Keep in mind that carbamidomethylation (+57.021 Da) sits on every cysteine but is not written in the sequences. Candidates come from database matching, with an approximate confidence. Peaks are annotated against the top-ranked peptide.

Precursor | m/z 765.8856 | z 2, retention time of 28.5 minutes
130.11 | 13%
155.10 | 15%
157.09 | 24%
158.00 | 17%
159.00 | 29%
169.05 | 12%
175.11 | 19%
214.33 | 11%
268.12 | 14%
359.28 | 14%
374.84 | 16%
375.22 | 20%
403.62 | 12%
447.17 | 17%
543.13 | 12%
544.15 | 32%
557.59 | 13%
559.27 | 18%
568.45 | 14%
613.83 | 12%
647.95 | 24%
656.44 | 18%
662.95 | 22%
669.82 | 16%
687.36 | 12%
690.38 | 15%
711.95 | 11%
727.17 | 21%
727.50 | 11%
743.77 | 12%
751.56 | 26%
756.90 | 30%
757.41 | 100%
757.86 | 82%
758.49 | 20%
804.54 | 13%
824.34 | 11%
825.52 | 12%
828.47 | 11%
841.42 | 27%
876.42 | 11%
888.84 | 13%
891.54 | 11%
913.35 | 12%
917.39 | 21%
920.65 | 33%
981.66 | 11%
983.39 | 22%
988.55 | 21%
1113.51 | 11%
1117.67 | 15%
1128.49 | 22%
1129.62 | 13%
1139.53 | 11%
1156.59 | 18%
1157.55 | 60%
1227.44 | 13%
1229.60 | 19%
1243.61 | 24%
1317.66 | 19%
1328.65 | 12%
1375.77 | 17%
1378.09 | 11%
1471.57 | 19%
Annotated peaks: 175.11 -> y1; 375.22 -> y3; 690.38 -> y5; 804.54 -> y6; 988.55 -> y8; 1117.67 -> y9; 559.27 -> y9++; 1317.66 -> y11; 543.13 -> b5; 656.44 -> b6; 727.50 -> b7; 841.42 -> b8; 1156.59 -> b10; 1243.61 -> b11; 157.09 -> y1-H2O; 1229.60 -> y10-NH3; 268.12 -> b3-NH3; 824.34 -> b8-NH3; 1139.53 -> b10-NH3; 1328.65 -> a12; 756.90 -> precursor-H2O++; 757.86 -> precursor-NH3++; 159.00 -> imm. W
Best candidate: RGAEELANWESLR, 99%
Modifications: none | Molecular formula: C65H103N21O22 | Mass error: -1.3 ppm | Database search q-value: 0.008 | Precursor neutral mass: 1529.757 Da | Order not shown by the fragments: R1-G2, A3-E4, W9-E10

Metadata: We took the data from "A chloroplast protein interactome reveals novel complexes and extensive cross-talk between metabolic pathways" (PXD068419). Organism of origin: Chlamydomonas reinhardtii. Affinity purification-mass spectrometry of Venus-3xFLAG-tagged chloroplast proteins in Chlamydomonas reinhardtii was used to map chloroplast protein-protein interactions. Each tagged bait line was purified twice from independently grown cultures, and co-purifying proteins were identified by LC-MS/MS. Experimental condition: material: cells; genotype: expressing Venus-3xFLAG-tagged chloroplast protein; treatment: anti-FLAG affinity purification; medium: TP medium, air bubbling, 150 umol photons m-2 s-1 light; extract: FLAG pull-down eluate, in-gel tryptic digest. The digest was prepared with trypsin. The spectra were recorded on Orbitrap Fusion Lumos. Fragments were measured at unit resolution, so match them within 0.5 m/z.